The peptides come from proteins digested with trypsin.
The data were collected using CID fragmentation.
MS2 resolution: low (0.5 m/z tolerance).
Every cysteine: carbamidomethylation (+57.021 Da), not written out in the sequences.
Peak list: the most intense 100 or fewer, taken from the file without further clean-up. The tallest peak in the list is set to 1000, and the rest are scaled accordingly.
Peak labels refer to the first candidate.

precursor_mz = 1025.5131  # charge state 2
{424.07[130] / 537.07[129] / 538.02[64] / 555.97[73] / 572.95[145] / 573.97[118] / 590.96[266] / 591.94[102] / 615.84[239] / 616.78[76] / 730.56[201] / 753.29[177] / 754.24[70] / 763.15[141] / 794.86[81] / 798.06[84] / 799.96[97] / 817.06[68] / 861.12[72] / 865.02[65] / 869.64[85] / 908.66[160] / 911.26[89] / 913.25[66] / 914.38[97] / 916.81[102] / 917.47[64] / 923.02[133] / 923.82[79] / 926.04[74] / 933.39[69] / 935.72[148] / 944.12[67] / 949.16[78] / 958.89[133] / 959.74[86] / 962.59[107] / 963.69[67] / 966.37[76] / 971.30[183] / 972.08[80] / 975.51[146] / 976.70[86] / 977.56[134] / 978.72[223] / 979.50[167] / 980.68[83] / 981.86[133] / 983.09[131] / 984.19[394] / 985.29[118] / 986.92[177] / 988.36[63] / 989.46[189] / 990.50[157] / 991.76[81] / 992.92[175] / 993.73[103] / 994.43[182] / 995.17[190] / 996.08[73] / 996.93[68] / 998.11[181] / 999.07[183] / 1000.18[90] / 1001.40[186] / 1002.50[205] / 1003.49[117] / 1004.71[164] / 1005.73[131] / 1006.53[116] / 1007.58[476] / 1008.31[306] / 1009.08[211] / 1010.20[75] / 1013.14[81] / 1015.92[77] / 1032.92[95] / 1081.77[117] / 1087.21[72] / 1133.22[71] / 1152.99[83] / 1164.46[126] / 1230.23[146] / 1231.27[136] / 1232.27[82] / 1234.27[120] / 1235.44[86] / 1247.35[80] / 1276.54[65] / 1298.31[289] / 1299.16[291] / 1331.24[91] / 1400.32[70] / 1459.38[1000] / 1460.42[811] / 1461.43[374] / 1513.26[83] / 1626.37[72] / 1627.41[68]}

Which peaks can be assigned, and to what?
424.07 is y3 | 730.56 is y13^2

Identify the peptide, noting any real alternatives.
TDNMEPGATQEILLLYNK
Assignment confidence: 99%
Could also be: n/a

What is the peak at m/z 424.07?
Assignment for m/z 424.07: y3, i.e. the last 3 residues (YNK), charge 1+.

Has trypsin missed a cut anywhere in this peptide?
None present.